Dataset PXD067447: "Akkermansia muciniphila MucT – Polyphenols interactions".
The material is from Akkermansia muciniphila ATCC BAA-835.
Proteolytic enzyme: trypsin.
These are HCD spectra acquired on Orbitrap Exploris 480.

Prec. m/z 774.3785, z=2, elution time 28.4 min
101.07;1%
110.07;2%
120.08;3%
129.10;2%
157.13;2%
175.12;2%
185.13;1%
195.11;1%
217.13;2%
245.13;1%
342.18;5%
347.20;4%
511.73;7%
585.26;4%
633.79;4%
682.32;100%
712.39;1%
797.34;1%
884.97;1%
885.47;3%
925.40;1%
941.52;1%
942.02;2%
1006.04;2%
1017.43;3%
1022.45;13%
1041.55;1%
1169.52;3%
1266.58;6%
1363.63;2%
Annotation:
175.12 → y1 +R
347.20 → y3 +AT
682.32 → y6 +YGD
797.34 → y7 +D
925.40 → y8 +Q
1022.45 → y9 +P
511.73 → y9++
1169.52 → y10 +F
585.26 → y10++
1266.58 → y11 +P
633.79 → y11++
1363.63 → y12 +P
185.13 → b2 +AI
157.13 → a2
195.11 → internal PP
217.13 → internal PF-CO
245.13 → internal PF
342.18 → internal PPF
101.07 → immonium Q
120.08 → immonium F
Sequences that fit:
* AIPPFPQDYGDATR - 0.99
Modifications: none
Mass error: +0.5 ppm
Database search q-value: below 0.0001
Organism: Akkermansia muciniphila
Order taken from the database: A1-I2, Y9-D11, A12-T13